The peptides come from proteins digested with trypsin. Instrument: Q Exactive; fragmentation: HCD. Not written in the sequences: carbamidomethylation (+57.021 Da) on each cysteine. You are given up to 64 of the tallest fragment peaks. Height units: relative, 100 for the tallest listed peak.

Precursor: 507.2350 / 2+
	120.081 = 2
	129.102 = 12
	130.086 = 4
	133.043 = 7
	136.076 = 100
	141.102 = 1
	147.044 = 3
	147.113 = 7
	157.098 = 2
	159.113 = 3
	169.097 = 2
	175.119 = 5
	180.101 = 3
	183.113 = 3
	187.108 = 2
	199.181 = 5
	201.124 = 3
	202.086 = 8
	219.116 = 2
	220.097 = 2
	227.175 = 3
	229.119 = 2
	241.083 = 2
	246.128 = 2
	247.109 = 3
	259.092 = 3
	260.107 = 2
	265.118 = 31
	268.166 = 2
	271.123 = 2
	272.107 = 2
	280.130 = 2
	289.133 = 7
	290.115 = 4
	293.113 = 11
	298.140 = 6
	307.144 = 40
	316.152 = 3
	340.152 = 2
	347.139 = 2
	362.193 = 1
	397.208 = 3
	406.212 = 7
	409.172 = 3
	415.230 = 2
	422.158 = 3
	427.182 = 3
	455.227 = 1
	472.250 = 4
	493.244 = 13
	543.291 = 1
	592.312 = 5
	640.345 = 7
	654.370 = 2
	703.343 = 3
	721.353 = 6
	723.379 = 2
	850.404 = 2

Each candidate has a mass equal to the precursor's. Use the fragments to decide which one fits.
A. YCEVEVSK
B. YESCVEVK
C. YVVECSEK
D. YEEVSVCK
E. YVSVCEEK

The answer is YEEVSVCK, option D. Matches (b and y ions) = 2 for A, 4 for B, 2 for C, 9 for D and 2 for E.

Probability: 0.99
Fragment annotation:
147.113	y1
307.144	y2
406.212	y3
493.244	y4
592.312	y5
721.353	y6
850.404	y7
293.113	b2
422.158	b3
129.102	y1-H2O
130.086	y1-NH3
289.133	y2-H2O
290.115	y2-NH3
703.343	y6-H2O
265.118	a2
159.113	int. VS-CO
169.097	int. VS-H2O
187.108	int. VS
201.124	int. EV-CO
229.119	int. EV
241.083	int. EE-H2O
259.092	int. EE
260.107	int. VC
298.140	int. EVS-H2O
316.152	int. EVS
347.139	int. SVC
133.043	immonium C(cam)
136.076	immonium Y